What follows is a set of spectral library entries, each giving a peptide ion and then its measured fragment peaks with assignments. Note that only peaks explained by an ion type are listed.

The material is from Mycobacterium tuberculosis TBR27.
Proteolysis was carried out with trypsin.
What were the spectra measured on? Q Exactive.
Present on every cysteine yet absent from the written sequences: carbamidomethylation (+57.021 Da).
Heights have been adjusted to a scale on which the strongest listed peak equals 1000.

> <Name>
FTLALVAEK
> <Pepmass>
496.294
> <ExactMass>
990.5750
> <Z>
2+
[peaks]
[120.081, 1000] imm. F,[129.103, 106] y1-H2O,[130.086, 52] y1-NH3,[143.117, 11] int VA-CO,[147.113, 138] y1
[157.134, 112] int LA-CO,[171.113, 17] int VA,[173.092, 24] int AE-CO,[185.128, 183] int LA,[185.164, 51] int LV-CO
[187.144, 141] int TL-CO,[197.128, 31] int TL-H2O,[201.088, 30] int AE,[213.160, 52] int LV,[215.139, 58] int TL
[221.128, 654] a2,[231.113, 292] b2-H2O,[249.123, 241] b2,[258.144, 128] y2-H2O,[276.155, 127] y2
[284.197, 132] int ALV,[286.175, 58] int TLA,[298.212, 134] int LAL,[300.154, 21] int VAE,[344.197, 113] b3-H2O
[347.192, 410] y3,[355.234, 89] int ALVA,[397.282, 30] int LALV,[399.259, 24] int TLAL,[413.243, 19] int LVAE
[415.237, 18] b4-H2O,[446.260, 277] y4,[447.270, 41] y4 M+1,[559.346, 275] y5,[630.382, 415] y6
[743.466, 433] y7,[844.510, 177] y8
END
P(correct): 99%

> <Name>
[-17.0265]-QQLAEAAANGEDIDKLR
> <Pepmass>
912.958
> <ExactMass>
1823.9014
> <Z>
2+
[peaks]
[157.134, 19] int LA-CO,[173.092, 14] int AE-CO,[175.119, 107] y1,[185.129, 53] int LA,[201.087, 160] int AE
[212.103, 23] a2,[240.098, 226] b2,[254.113, 15] int AEA-H2O,[272.124, 189] int AEA,[288.203, 63] y2
[314.171, 144] int LAE,[325.187, 206] a3,[336.157, 13] b3-NH3,[343.161, 38] int AEAA,[353.182, 1000] b3
[385.209, 55] int LAEA,[396.225, 44] a4,[416.298, 278] y3,[424.219, 568] b4,[514.295, 14] y4-NH3
[530.277, 23] y9^2,[531.324, 83] y4,[553.261, 275] b5,[565.792, 34] y10^2,[592.803, 13] y11-NH3^2
[601.313, 47] y11^2,[606.289, 40] b6-H2O,[624.298, 232] b6,[636.831, 67] y12^2,[644.409, 163] y5
[677.325, 15] b7-H2O,[692.345, 27] y13-H2O^2,[695.336, 82] b7,[701.353, 26] y13^2,[736.870, 36] y14^2
[759.436, 93] y6,[793.410, 21] y15^2,[888.478, 38] y7,[903.956, 13] parent-H2O^2,[904.449, 40] parent-NH3^2
[937.435, 13] b10,[945.499, 229] y8,[1042.517, 86] y9-NH3,[1059.543, 291] y9,[1112.571, 17] y10-H2O
[1113.558, 70] y10-NH3,[1130.580, 420] y10,[1183.611, 17] y11-H2O,[1184.593, 60] y11-NH3,[1201.618, 352] y11
[1255.634, 52] y12-NH3,[1272.654, 275] y12,[1383.683, 30] y13-H2O,[1384.676, 39] y13-NH3,[1401.699, 102] y13
[1472.739, 40] y14
END
P(correct): 99%

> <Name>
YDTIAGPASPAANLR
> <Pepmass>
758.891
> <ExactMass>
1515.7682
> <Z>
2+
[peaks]
[136.076, 147] imm. Y,[169.097, 22] int PA,[175.119, 78] y1,[187.144, 147] int TI-CO,[197.128, 37] int TI-H2O
[215.139, 86] int TI,[217.082, 76] int DT,[226.119, 25] int AGP,[251.103, 48] a2,[279.098, 292] b2
[286.175, 26] int TIA,[312.154, 94] int DTI-H2O,[313.152, 25] int GPAS,[330.166, 59] int DTI,[362.134, 339] b3-H2O
[380.145, 363] b3,[401.203, 70] int DTIA,[402.245, 24] y3,[448.751, 31] y9^2,[473.287, 31] y4
[475.218, 90] b4-H2O,[546.254, 24] b5-H2O,[564.270, 24] b5,[603.277, 31] b6-H2O,[624.349, 35] y6-NH3
[641.373, 335] y6,[728.404, 149] y7,[799.441, 50] y8,[896.494, 637] y9,[935.497, 26] y10-H2O
[936.494, 49] y10-NH3,[953.516, 1000] y10,[1024.553, 771] y11,[1137.634, 42] y12
END
P(correct): 99%

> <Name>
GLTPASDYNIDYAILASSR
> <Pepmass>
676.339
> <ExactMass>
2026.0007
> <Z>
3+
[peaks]
[136.076, 525] imm. Y,[141.102, 46] int PA-CO,[143.118, 229] a2,[157.134, 78] int AI-CO,[158.092, 45] y1-NH3
[169.097, 79] int PA,[171.113, 211] b2,[175.119, 145] y1,[185.128, 54] int AI,[199.180, 169] int IL-CO
[227.175, 61] int IL,[229.118, 42] int ID,[235.108, 52] int YA,[245.124, 44] y2-NH3,[251.102, 74] int DY-CO
[256.128, 45] int PAS,[262.151, 78] y2,[272.160, 220] b3,[278.113, 52] int YN,[279.097, 67] int DY
[332.156, 38] y3-NH3,[349.183, 326] y3,[350.135, 41] int DYA,[371.156, 144] int PASD,[402.212, 69] y4-H2O
[403.195, 48] y4-NH3,[420.220, 788] y4,[506.224, 81] int DYNI,[533.304, 1000] y5,[534.220, 57] int PASDY
[624.295, 38] b7-H2O,[646.387, 547] y6,[648.264, 135] int PASDYN,[717.425, 360] y7,[787.367, 43] b8-H2O
[880.489, 273] y8,[901.412, 73] b9-H2O,[995.516, 359] y9,[1108.593, 54] y10,[1129.510, 38] b11-H2O
[1147.522, 71] b11,[1148.540, 48] b11 M+1
END
P(correct): 99%

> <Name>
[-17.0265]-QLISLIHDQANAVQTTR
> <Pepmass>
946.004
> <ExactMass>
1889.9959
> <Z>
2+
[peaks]
[173.128, 49] int IS-CO,[175.119, 104] y1,[183.113, 78] int IS-H2O,[201.124, 59] int IS,[251.150, 46] int IH
[253.094, 148] int HD,[276.166, 70] y2,[310.213, 87] a3,[338.207, 245] b3,[366.177, 49] int IHD
[377.215, 126] y3,[381.149, 20] int HDQ,[397.245, 54] a4,[407.229, 778] b4-H2O,[425.240, 332] b4
[488.246, 25] y4-NH3,[505.273, 207] y4,[520.313, 595] b5-H2O,[538.324, 148] b5,[604.340, 91] y5
[611.796, 26] y11-H2O^2,[612.291, 88] y11-NH3^2,[620.805, 692] y11^2,[651.410, 75] b6,[675.381, 103] y6
[677.346, 152] y12^2,[733.888, 67] y13^2,[768.891, 24] y14-NH3^2,[777.407, 146] y14^2,[788.464, 130] b7
[789.419, 195] y7,[833.945, 26] y15^2,[860.460, 220] y8,[903.498, 108] b8,[936.999, 106] parent-H2O^2
[937.495, 175] parent-NH3^2,[970.511, 26] y9-H2O,[988.516, 485] y9,[1031.554, 66] b9,[1086.532, 19] y10-NH3
[1102.600, 23] b10,[1103.543, 723] y10,[1216.634, 20] b11,[1217.617, 19] b11 M+1,[1223.571, 62] y11-NH3
[1240.603, 1000] y11,[1353.685, 287] y12,[1386.743, 71] b13,[1466.769, 27] y13,[1553.816, 28] y14
END
P(correct): 99%

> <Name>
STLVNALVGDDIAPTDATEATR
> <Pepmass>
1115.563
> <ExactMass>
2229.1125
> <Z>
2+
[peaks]
[171.076, 25] b2-H2O,[175.120, 97] y1,[186.088, 64] int NA,[189.087, 24] b2,[276.167, 69] y2
[284.161, 419] b3-H2O,[284.193, 34] int ALV,[285.159, 73] int VNA,[299.171, 170] int NAL,[302.171, 200] b3
[327.203, 29] int LVN,[347.204, 146] y3,[373.246, 28] a4,[383.227, 31] b4-H2O,[398.242, 219] int LVNA
[401.240, 73] b4,[476.247, 35] y4,[498.256, 74] b5-NH3,[515.277, 26] b5,[568.311, 200] b6-H2O
[569.297, 190] b6-NH3,[577.293, 86] y5,[586.320, 236] b6,[648.330, 400] y6,[681.390, 148] b7-H2O
[682.381, 145] b7-NH3,[699.405, 160] b7,[798.479, 66] b8,[961.460, 1000] y9,[1032.494, 662] y10
[1145.575, 266] y11,[1198.630, 26] b12,[1260.605, 233] y12,[1375.629, 157] y13,[1414.643, 33] y14-H2O
[1432.657, 987] y14,[1531.727, 411] y15,[1644.823, 130] y16,[1829.883, 68] y18
END
P(correct): 99%